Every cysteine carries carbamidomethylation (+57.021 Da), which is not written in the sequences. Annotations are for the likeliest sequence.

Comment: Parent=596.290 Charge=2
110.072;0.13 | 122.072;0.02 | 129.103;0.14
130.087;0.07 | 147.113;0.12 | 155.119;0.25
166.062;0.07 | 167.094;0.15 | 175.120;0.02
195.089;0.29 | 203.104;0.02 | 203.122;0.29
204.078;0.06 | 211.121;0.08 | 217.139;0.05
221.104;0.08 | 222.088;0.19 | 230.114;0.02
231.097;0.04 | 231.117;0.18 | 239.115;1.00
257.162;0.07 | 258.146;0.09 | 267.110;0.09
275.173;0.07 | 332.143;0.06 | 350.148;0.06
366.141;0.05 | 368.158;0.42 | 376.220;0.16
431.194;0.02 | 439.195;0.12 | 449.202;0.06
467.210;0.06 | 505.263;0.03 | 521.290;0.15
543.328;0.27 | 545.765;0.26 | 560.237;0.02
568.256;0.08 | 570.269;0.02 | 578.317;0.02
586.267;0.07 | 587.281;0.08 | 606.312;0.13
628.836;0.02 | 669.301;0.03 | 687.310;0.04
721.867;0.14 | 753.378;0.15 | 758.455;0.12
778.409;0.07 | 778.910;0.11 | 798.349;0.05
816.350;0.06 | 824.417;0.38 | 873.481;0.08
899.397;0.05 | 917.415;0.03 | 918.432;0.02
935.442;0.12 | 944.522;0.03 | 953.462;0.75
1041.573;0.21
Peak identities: 147.113: y1 +K; 275.173: y2 +Q; 376.220: y3 +T; 505.263: y4 +E; 606.312: y5 +T; 753.378: y6 +F; 824.417: y7 +A; 953.462: y8 +E; 545.765: y9(2+) +H; 239.115: b2 +TH; 368.158: b3 +E; 439.195: b4 +A; 586.267: b5 +F; 687.310: b6 +T; 816.350: b7 +E; 129.103: y1-H2O; 130.087: y1-NH3; 257.162: y2-H2O; 258.146: y2-NH3; 935.442: y8-H2O; 221.104: b2-H2O; 350.148: b3-H2O; 568.256: b5-H2O; 669.301: b6-H2O; 798.349: b7-H2O; 899.397: b8-H2O; 211.121: a2; 587.281: precursor-H2O(2+); 203.104: TE-CO internal; 230.114: TQ internal; 231.097: TE internal; 267.110: HE internal; 449.202: EAFT internal; 110.072: immonium H
Peptide: THEAFTETQK
Posterior probability: 99%
Protein's organism: Homo sapiens
Observed mass: 1190.565 Da

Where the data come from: Origin (species): Homo sapiens. MS2 fragmentation method: HCD.